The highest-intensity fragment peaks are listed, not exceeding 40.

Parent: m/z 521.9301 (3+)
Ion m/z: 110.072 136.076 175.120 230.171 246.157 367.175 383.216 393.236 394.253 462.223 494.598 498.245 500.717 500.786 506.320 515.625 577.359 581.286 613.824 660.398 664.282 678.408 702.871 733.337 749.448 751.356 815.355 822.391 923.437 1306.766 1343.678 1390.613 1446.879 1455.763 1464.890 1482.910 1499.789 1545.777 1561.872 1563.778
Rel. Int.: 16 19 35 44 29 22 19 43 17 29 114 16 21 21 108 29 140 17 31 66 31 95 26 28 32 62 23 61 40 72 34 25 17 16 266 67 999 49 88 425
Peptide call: [TMT6plex]-YLATAS[Dehydrated]TM[Oxidation]DHAR
Est. probability: 45%
Not ruled out: [TMT6plex]-YLATAST[Dehydrated]M[Oxidation]DHAR, probability 40%; [TMT6plex]-YLATASTM[Oxidation]D[Dehydrated]HAR, probability 5%
The site of the modification is ambiguous.
Protein match: Myelin basic protein (Mbp, P04370)
Taxon: Mus musculus
Precursor neutral mass: 1562.768 Da
Annotated peaks (first sequence):
175.120	y1
246.157	y2
383.216	y3
498.245	y4
815.355	y7
393.236	b1
506.320	b2
577.359	b3
678.408	b4
749.448	b5
581.286	y5-CH4SO
751.356	y7-CH4SO
822.391	y8-CH4SO
923.437	y9-CH4SO
660.398	b4-H2O
1563.778	precursor
110.072	imm(H)
136.076	imm(Y)
230.171	tag ion

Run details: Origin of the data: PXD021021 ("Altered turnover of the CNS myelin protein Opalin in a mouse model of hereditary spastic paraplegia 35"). Sample organism: Mus musculus. Conditions of this sample: material: brain myelin; mixed conditions: wild type and FA2H knockout at 6, 13 and 17 months. Digestion protease: trypsin. For these measurements the instrument was LTQ Orbitrap Velos. These are deconvoluted peaks, so an ion of higher charge, the precursor included, can appear at its 1+ m/z.